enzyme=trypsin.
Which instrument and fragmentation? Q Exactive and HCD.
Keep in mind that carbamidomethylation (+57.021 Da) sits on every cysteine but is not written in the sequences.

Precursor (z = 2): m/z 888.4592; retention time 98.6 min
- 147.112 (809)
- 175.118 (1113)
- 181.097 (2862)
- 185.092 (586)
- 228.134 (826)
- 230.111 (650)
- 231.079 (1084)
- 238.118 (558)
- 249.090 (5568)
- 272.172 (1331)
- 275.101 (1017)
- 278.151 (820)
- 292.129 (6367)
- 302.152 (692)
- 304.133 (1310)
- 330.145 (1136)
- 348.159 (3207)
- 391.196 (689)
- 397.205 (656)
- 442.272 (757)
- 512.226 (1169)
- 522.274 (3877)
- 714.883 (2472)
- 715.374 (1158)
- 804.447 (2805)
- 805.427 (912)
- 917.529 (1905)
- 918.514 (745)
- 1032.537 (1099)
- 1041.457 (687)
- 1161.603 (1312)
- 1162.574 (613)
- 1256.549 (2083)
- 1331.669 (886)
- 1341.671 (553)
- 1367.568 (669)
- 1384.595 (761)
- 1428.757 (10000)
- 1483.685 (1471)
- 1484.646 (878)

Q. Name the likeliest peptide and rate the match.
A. M[Oxidation]TVPGLEDLPQHGLPR
Assignment confidence: 99%

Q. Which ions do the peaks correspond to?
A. y1 175.118, b2-CH4SO 185.092, b2-H2O 231.079, b2 249.090, y2 272.172, b3-H2O 330.145, b3 348.159, int PGLE 397.205, y4 442.272, y13 2+ 714.883, y7 804.447, y8 917.529, y10 1161.603, y13 1428.757

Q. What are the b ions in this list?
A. b2 and b3.

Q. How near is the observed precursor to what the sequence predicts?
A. With a calculated m/z of 888.4591, the error comes to +0.1 ppm.

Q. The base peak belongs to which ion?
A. m/z 1428.757 = y13; the last 13 residues (PGLEDLPQHGLPR), charge 1+.

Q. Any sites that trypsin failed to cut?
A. None were missed.